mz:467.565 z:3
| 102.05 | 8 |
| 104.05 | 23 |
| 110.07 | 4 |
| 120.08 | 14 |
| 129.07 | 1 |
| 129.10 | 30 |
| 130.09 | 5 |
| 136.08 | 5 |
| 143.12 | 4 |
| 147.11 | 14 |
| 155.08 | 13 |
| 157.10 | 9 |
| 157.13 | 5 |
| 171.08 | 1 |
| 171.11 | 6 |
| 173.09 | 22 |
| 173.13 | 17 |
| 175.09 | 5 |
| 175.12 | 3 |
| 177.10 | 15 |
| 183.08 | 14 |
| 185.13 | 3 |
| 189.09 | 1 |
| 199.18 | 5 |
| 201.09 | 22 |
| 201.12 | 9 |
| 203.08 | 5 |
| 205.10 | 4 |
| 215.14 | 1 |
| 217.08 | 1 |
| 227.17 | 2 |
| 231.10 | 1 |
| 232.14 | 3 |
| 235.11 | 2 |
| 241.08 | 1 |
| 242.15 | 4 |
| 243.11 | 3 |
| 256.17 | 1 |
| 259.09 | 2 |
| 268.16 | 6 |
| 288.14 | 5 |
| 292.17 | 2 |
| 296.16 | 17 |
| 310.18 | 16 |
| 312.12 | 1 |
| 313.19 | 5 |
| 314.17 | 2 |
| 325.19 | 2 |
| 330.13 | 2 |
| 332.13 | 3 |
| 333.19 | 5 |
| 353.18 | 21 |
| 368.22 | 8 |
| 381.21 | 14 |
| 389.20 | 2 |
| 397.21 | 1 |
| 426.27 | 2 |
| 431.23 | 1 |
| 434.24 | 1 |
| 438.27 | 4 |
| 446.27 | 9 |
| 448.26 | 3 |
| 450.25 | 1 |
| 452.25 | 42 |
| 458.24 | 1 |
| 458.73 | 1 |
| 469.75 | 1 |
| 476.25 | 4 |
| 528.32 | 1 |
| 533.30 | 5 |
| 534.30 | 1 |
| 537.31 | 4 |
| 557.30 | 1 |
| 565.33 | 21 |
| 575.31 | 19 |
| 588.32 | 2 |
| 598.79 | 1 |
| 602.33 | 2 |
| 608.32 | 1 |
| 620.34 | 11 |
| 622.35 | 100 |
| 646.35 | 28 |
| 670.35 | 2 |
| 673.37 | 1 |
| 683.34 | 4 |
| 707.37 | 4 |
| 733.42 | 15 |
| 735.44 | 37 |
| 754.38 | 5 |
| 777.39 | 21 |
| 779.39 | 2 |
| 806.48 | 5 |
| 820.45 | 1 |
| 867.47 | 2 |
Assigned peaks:
  129.10 y1-H2O
  177.10 a2
  120.08 Imm-F
  147.11 y1
  102.05 Imm-E
  754.38 y7
  130.09 y1-NH3
  110.07 Imm-H
  683.34 y6
  205.10 b2
  867.47 y8
  608.32 y5-H2O
  469.75 y9++
  598.79 y11++
  434.24 y8++
Best match: GFEEALAGHDNLK [90%]
Formula: C61H93N17O21 | Calculated monoisotopic mass: 1399.6732 Da | Intensity explained: 14%
Probably co-isolated: GVMAELTGR (2+), giving b2 157.10, y1 175.12, y2 232.14, b3 288.14, y3 333.19, y4 446.27, y5 575.31, y6 646.35, y7 777.39

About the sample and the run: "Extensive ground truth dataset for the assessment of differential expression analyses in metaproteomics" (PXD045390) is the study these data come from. The digest was prepared with trypsin. Measured on Orbitrap Exploris 480 (HCD).